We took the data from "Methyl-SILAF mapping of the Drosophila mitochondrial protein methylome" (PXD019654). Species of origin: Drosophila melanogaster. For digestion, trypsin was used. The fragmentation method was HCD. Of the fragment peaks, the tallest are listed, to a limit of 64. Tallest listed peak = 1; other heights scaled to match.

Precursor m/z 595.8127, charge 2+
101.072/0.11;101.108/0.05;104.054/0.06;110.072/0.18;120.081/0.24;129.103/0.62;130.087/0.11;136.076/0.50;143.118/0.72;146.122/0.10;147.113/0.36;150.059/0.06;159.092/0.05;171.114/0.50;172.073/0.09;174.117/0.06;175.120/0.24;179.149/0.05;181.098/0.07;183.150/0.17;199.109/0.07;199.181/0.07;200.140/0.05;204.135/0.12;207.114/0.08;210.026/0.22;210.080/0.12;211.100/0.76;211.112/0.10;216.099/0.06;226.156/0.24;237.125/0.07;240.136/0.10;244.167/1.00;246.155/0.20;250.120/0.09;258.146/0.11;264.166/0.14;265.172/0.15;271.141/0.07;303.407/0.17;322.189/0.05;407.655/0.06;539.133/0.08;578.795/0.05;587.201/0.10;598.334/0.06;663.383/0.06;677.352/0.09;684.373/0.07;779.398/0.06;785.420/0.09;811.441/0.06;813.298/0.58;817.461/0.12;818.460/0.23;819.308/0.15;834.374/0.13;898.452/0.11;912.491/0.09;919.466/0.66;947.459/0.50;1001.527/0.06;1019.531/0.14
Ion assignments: y1 +K at 147.113, y2 +P at 244.167, b2 +NG at 172.073, b3 +V at 271.141, b8 at 834.374, b9 +L at 947.459, y1-H2O at 129.103, y1-NH3 at 130.087, y2-H2O at 226.156, a9 at 919.466, imm. Q at 101.072, imm. K at 101.108
Proposed sequence: NGVQENLGLPK + a sodium ion in place of a proton (+21.982 Da) (site open) 90%
Protein's organism: Drosophila melanogaster; Measured neutral mass: 1189.611 Da